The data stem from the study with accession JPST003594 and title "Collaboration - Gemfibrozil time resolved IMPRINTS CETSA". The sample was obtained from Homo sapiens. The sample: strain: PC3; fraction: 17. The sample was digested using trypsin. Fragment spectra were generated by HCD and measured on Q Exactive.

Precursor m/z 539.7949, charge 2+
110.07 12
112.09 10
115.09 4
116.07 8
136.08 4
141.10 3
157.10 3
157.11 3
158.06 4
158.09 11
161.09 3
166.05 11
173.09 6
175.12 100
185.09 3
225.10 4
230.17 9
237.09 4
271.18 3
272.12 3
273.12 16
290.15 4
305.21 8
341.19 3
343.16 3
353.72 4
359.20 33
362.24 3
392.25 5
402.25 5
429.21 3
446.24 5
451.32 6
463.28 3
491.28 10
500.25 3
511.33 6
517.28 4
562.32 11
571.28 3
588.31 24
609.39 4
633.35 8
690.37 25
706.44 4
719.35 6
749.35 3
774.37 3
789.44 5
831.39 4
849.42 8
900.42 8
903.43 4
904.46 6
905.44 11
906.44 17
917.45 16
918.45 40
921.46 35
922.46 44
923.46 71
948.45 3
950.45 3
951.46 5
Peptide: [+304.2071]-GEAAGVDR
Reliability: near certain
Could also be: none
Calculated mass: 1077.5739 Da
Precursor mass error: +1.2 ppm
Intensity explained: 38%
Source protein: Uncharacterized protein C1orf122 (C1orf122, Q6ZSJ8)
Location: 12-19
Organism: Homo sapiens
Ion assignments: 175.12 y1, 290.15 y2, 446.24 y4, 517.28 y5, 588.31 y6, 362.24 b1, 491.28 b2, 562.32 b3, 633.35 b4, 690.37 b5, 789.44 b6, 157.11 y1-H2O, 158.09 y1-NH3, 273.12 y2-NH3, 429.21 y4-NH3, 500.25 y5-NH3, 571.28 y6-NH3, 463.28 a2, 272.12 int(EAA), 343.16 int(AGVD), 112.09 R-NH3 immonium, 305.21 whole tag